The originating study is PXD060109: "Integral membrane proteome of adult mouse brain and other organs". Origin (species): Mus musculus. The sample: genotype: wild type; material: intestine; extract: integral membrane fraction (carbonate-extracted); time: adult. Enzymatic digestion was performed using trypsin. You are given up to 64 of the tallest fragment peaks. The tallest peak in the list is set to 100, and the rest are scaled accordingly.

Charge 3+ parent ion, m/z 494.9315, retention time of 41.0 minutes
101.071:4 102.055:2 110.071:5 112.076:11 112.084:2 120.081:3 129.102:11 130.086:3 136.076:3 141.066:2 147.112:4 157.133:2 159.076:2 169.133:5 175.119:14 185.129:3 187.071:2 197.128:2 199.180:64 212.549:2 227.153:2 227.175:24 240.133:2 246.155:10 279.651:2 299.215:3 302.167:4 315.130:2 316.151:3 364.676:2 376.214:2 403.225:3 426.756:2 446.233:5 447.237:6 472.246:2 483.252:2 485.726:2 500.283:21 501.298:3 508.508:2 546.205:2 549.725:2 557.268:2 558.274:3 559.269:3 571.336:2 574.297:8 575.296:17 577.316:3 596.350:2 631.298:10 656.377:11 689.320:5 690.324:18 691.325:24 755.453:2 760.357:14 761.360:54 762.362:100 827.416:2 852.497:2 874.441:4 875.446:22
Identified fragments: y1 at 175.119 | y3 at 403.225 | y4 at 500.283 | y5 at 656.377 | y6 at 755.453 | y7 at 852.497 | y7^2 at 426.756 | b5 at 631.298 | b5^2 at 316.151 | b6^2 at 364.676 | b7 at 827.416 | y4-NH3 at 483.252 | imm(Q) at 101.071 | imm(H) at 110.071
What it could be: {"IHHDQPVK[Formyl]PLDR": "40%"}
Precursor neutral mass: 1481.773 Da